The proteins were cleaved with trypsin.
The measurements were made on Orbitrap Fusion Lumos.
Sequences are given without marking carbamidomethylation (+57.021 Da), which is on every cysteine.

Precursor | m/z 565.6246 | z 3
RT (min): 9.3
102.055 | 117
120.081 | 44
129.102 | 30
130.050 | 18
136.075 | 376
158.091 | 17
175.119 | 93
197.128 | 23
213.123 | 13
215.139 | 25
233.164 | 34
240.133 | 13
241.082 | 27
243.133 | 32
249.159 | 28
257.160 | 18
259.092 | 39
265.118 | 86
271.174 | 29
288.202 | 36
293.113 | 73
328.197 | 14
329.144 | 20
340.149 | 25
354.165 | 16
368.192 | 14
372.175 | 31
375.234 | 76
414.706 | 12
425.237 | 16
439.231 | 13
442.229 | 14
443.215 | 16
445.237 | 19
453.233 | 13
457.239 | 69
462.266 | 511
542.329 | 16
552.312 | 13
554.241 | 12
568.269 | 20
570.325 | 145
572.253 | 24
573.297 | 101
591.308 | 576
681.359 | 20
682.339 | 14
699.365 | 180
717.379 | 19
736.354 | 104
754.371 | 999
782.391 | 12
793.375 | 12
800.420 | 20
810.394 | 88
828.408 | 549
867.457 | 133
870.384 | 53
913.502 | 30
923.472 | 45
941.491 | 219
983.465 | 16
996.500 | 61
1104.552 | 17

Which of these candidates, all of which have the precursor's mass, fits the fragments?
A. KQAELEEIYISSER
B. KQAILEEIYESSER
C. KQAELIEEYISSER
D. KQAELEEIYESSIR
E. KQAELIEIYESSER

D fits best.

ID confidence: confident
Marked peaks:
175.119 y1
288.202 y2
375.234 y3
462.266 y4
591.308 y5
754.371 y6
867.457 y7
996.500 y8
257.160 b2
328.197 b3
457.239 b4
570.325 b5
699.365 b6
828.408 b7
414.706 b7(2+)
941.491 b8
1104.552 b9
158.091 y1-17
271.174 y2-17
445.237 y4-17
573.297 y5-18
736.354 y6-18
240.133 b2-17
120.081 b2-18(2+)
439.231 b4-18
552.312 b5-18
681.359 b6-18
682.339 b6-17
810.394 b7-18
542.329 a5
913.502 a8
215.139 internal EL-28
241.082 internal EE-18
243.133 internal EL
259.092 internal EE
265.118 internal YE-28
293.113 internal YE
329.144 internal QAE
354.165 internal ELE-18
372.175 internal ELE
442.229 internal QAEL
443.215 internal AELE
102.055 imm E
136.075 imm Y